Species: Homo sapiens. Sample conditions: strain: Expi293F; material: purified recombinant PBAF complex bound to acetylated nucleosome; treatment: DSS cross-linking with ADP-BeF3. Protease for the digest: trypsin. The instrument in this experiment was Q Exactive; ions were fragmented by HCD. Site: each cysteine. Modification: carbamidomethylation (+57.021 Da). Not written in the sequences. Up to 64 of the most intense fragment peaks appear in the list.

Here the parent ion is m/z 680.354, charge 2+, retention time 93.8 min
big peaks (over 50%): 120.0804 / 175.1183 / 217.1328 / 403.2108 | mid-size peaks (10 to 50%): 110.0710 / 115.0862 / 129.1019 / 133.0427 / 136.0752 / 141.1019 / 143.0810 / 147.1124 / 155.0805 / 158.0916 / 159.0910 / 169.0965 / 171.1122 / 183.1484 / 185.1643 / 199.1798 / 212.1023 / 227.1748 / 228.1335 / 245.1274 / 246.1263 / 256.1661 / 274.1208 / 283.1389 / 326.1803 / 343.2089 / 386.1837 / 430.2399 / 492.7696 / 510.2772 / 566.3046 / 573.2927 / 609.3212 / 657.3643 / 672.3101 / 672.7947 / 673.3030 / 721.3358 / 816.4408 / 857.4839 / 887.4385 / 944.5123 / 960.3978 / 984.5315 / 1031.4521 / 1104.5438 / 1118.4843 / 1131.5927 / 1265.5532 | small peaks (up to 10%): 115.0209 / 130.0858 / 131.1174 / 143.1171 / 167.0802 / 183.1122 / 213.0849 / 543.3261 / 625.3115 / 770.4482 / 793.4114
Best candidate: [+43.0058]-VLCSSLNLSPAR (strong)
Mods: carbamylation on the N-terminus | Molecular formula: C56H98N18O19S | Cleavages seen: 10 of 11 | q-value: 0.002 | Taxon: Homo sapiens | Precursor neutral mass: 1358.693 Da
Fragment annotation: 115.0862 is a1, 133.0427 is immonium C(cam), 143.0810 is b1, 158.0916 is y1-NH3, 175.1183 is y1, 256.1661 is b2, 326.1803 is y3-NH3, 343.2089 is y3, 430.2399 is y4, 543.3261 is y5, 609.3212 is y11^2, 657.3643 is y6, 770.4482 is y7, 857.4839 is y8, 944.5123 is y9, 1104.5438 is y10